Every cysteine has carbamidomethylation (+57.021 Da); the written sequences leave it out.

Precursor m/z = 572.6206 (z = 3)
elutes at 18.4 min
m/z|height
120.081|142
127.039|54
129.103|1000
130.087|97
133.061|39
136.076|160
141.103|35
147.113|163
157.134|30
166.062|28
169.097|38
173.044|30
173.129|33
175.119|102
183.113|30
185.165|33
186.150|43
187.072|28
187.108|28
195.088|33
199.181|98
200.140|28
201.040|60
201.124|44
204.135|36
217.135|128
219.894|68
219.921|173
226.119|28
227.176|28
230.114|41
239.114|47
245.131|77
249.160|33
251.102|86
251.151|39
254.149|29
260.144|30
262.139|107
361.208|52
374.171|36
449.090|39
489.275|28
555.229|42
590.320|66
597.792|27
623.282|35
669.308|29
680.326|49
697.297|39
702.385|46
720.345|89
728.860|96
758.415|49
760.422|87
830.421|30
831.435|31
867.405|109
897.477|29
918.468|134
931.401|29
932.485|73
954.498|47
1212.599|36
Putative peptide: MKPFEEGHGITQVDK
Reliability: secure
Modified residues: none
Molecular formula: C75H118N20O24S
Calculated monoisotopic mass: 1714.8349 Da
Share of listed intensity explained: 48%
Backbone bonds with an ion: 11 of 14
Organism: Plasmodium falciparum
Neutral mass: 1714.840 Da
Order taken from the database: M1-K2, G9-I10
Peaks accounted for: {"imm(F)": 120.081, "y1-18": 129.103, "y1-17": 130.087, "y1": 147.113, "b2": 260.144, "y2": 262.139, "y3": 361.208, "internal PFE": 374.171, "y4": 489.275, "y5": 590.320, "y11-18(2+)": 597.792, "b12-18(2+)": 669.308, "y12(2+)": 680.326, "internal PFEEGH": 697.297, "y13-17(2+)": 720.345, "y13(2+)": 728.860, "y7": 760.422, "y8": 897.477, "y9": 954.498, "y11": 1212.599}

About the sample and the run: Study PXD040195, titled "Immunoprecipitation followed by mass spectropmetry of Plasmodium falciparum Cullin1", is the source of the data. The sample originates from Plasmodium falciparum 3D7. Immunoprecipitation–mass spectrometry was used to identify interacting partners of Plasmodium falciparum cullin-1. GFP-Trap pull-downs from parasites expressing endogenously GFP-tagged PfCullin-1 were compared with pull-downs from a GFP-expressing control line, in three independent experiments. Sample details: material: parasite lysate (asexual erythrocytic stages); genotype: GFP-expressing control; treatment: GFP-Trap immunoprecipitation; time: asynchronous culture; medium: RPMI 1640-albumax with human erythrocytes; extract: GFP-Trap eluate, in-gel tryptic digest. The peptides result from digestion with trypsin. MS/MS on Q Exactive HF, fragmentation by HCD.